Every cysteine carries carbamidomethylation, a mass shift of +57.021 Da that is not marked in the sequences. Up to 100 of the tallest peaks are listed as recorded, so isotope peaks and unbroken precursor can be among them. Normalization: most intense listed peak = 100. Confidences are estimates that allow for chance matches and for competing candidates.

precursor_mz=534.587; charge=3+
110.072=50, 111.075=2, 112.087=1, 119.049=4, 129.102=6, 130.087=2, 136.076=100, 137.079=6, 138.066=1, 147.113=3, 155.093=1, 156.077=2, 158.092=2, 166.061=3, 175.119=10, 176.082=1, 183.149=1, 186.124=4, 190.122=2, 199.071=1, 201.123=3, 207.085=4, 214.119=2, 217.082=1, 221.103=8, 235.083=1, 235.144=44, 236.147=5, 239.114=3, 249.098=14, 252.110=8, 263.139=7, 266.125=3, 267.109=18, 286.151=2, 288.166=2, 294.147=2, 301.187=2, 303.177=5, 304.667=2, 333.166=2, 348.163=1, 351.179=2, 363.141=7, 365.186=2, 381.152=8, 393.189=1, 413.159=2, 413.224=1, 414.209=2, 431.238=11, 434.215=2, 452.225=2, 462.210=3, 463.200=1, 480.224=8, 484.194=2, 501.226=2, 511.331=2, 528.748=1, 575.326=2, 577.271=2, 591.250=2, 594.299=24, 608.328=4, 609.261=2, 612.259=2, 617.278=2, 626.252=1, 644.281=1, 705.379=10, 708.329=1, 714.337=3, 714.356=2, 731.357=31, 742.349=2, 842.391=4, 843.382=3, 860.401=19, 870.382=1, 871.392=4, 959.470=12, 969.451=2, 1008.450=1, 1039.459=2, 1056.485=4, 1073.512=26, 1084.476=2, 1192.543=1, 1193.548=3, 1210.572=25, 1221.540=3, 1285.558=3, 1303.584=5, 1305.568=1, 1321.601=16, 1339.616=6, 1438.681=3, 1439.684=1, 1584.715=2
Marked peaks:
110.072  imm. H
111.075  imm. H isotope
112.087  imm. R-NH3
136.076  imm. Y
137.079  imm. Y isotope
158.092  y1-NH3
175.119  y1
186.124  internal NV-CO
214.119  internal NV
235.144  a2
236.147  a2 isotope
239.114  internal EH-CO
249.098  internal EH-H2O
252.110  internal HN
263.139  b2
267.109  internal EH
286.151  y2-NH3
303.177  y2
351.179  internal HNV
363.141  internal EHN-H2O
381.152  internal EHN
413.224  y3-H2O
414.209  y3-NH3
431.238  y3
480.224  internal VEHN
528.748  y8-NH3(2+)
577.271  y4-NH3
594.299  y4
626.252  b5-NH3
714.337  y5-NH3
714.356  a6
731.357  y5
742.349  b6
842.391  y6-H2O
843.382  y6-NH3
860.401  y6
871.392  b7
959.470  y7
1008.450  b8
1056.485  y8-NH3
1073.512  y8
1193.548  y9-NH3
1210.572  y9
1321.601  y10-H2O
1339.616  y10
1438.681  y11
1439.684  y11 isotope
Candidate sequences:
* YVEHNVEHYQQR | 99%
Mods: none; Chemical formula: C70H100N22O22; Theoretical neutral mass: 1600.7383 Da; Cleavages seen: 11 of 11; Observed mass: 1600.739 Da; Residues whose order the peaks leave open: none

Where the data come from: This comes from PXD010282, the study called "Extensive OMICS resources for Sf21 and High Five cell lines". Species listed for the study: Spodoptera frugiperda and Trichoplusia ni. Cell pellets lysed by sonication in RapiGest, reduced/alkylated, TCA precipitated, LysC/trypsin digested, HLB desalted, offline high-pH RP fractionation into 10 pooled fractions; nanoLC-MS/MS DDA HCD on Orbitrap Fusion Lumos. Recorded for this sample: strain: Sf21; material: cells; extract: tryptic peptides, high pH reversed-phase prefractionated; method: MaxQuant Andromeda peak list, HCD FTMS. For digestion, trypsin was used. Processing: isotope clusters collapsed and converted to charge 1; other peaks left as measured.